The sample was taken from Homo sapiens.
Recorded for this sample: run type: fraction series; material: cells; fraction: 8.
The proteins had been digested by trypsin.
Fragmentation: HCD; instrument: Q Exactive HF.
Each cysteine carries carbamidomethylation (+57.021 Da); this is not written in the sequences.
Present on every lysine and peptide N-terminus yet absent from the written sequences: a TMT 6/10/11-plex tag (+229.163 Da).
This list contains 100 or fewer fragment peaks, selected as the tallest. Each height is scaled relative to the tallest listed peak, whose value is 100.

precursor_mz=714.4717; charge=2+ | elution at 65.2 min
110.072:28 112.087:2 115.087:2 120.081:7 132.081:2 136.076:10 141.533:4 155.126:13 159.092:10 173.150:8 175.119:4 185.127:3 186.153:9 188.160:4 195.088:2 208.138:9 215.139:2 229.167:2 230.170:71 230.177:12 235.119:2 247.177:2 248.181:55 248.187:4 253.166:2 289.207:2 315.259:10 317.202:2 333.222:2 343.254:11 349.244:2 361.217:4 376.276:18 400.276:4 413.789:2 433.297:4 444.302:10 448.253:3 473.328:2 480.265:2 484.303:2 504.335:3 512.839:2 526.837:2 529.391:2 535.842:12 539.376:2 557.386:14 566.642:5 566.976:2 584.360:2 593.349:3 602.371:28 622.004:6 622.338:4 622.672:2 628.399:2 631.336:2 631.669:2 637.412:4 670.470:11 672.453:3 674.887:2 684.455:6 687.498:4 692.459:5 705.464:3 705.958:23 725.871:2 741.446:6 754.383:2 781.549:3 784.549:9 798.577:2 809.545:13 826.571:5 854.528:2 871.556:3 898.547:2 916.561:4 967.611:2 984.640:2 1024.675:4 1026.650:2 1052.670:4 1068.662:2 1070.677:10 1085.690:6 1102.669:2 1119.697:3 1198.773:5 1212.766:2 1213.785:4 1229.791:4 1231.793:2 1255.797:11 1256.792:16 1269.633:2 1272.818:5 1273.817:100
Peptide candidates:
1. LTLLRPEK: 99%
Formula: C60[13C]8H120N14[15N]2O16 | Monoisotopic mass: 1426.9277 Da | Error: +0.8 ppm | Intensity explained: 35% | Cleavages seen: 6 of 7 | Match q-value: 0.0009 | Protein match: Mucin-16 (MUC16, Q8WXI7) | Organism: Homo sapiens | Residues the ladder does not order: P6-E7
Matched peaks: 230.170 is cleaved tag, 602.371 is y3+, 705.958 is prec-NH3++, 376.276 is y1+, 557.386 is b3+, 809.545 is b5-NH3+, 670.470 is b4+, 343.254 is b1+, 315.259 is a1+, 444.302 is b2+, 741.446 is y4-NH3+, 1085.690 is y7+, 826.571 is b5+, 1052.670 is b7+, 1024.675 is a7+, 871.556 is y5+, 705.464 is prec-H2O++, 539.376 is b3-H2O+, 526.837 is b7++, 112.087 is Imm-R-NH3, 413.789 is b5++, 584.360 is y3-H2O+, 854.528 is y5-NH3+, 529.391 is a3+, 1068.662 is y7-NH3+, 798.577 is a5+, 967.611 is y6-NH3+, 984.640 is y6+